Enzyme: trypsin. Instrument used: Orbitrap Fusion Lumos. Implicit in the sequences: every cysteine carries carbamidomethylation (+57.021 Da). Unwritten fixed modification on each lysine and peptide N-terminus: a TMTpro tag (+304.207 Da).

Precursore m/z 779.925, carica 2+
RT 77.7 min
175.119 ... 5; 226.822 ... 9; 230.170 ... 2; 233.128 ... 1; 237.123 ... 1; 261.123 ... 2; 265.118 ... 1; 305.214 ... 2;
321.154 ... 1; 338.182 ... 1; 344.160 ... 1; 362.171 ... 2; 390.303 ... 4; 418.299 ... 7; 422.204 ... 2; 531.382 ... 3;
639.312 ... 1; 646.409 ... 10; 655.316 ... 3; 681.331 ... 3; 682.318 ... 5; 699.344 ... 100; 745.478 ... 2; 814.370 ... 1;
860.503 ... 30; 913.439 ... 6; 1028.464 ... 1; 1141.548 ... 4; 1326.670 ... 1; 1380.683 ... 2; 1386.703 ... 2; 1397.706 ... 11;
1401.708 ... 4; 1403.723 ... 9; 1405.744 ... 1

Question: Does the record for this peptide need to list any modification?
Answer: Nope.

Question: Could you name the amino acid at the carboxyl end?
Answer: Arginine (R).

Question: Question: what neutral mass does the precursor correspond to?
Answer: 1557.835 Da; that is (m/z − 1.00728) times 2.

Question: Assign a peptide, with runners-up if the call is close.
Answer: LLDVDPYTYR, secure, 99%

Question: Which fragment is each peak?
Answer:
m/z 699.344: y5
m/z 860.503: b5
m/z 646.409: b3
m/z 418.299: b1
m/z 913.439: y7
m/z 682.318: y5-NH3
m/z 175.119: y1
m/z 1141.548: y9
m/z 390.303: a1
m/z 531.382: b2
m/z 681.331: y5-H2O
m/z 305.214: tag ion
m/z 362.171: internal PYT
m/z 422.204: y3-NH3
m/z 261.123: internal PY
m/z 745.478: b4
m/z 321.154: y2-NH3
m/z 338.182: y2
m/z 344.160: internal PYT-H2O
m/z 814.370: y6
m/z 1028.464: y8
m/z 237.123: internal YT-CO
m/z 233.128: internal PY-CO
m/z 265.118: internal YT

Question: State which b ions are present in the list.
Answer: b1, b2, b3, b4 and b5.

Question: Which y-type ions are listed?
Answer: y1, y2, y5, y6, y7, y8 and y9.

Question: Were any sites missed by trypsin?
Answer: The peptide contains none.

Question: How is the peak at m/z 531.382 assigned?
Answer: The peak at m/z 531.382 is assigned to b2, which represents the first 2 residues (LL), charge 1+.